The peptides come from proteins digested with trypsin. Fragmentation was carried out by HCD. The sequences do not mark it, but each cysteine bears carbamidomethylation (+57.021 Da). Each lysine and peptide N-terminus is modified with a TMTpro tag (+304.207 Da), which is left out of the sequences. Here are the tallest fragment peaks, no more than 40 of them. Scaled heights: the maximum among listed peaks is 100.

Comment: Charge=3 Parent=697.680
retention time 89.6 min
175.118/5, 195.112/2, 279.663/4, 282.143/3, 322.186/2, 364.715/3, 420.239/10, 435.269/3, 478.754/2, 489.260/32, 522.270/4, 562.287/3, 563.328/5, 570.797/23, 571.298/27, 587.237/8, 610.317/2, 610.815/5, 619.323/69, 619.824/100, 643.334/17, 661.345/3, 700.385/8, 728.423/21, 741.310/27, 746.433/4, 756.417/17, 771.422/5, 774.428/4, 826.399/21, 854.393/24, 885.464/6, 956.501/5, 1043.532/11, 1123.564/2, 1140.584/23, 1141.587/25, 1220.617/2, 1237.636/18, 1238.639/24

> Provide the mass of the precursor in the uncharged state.
With 1.00728 as the proton mass, (m/z − 1.00728) × 3 = 2090.018 Da.

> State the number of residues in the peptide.
16 residues.

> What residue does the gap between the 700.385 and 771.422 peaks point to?
Subtraction gives 71.037, which matches the residue mass of alanine (A) (71.037).

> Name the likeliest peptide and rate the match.
* DS[Phospho]PGIPPSANAHQLFR - very strong, 99%

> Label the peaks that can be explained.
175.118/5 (y1), 195.112/2 (int. PP), 279.663/4 (none), 282.143/3 (int. PPS), 322.186/2 (y2), 364.715/3 (none), 420.239/10 (b1), 435.269/3 (y3), 478.754/2 (y8²⁺), 489.260/32 (b2-H3PO4), 522.270/4 (y9²⁺), 562.287/3 (y10-NH3²⁺), 563.328/5 (y4), 570.797/23 (y10²⁺), 571.298/27 (y10²⁺ M+1), 587.237/8 (b2), 610.317/2 (y11-H2O²⁺), 610.815/5 (y11-NH3²⁺), 619.323/69 (y11²⁺), 619.824/100 (y11²⁺ M+1), 643.334/17 (b4-H3PO4), 661.345/3 (none), 700.385/8 (y5), 728.423/21 (none), 741.310/27 (b4), 746.433/4 (none), 756.417/17 (b5-H3PO4), 771.422/5 (y6), 774.428/4 (none), 826.399/21 (a5), 854.393/24 (b5), 885.464/6 (y7), 956.501/5 (y8), 1043.532/11 (y9), 1123.564/2 (y10-NH3), 1140.584/23 (y10), 1141.587/25 (y10 M+1), 1220.617/2 (y11-NH3), 1237.636/18 (y11), 1238.639/24 (y11 M+1)

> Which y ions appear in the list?
y1, y2, y3, y4, y5, y6, y7, y8, y9, y10 and y11.

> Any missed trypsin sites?
It has none.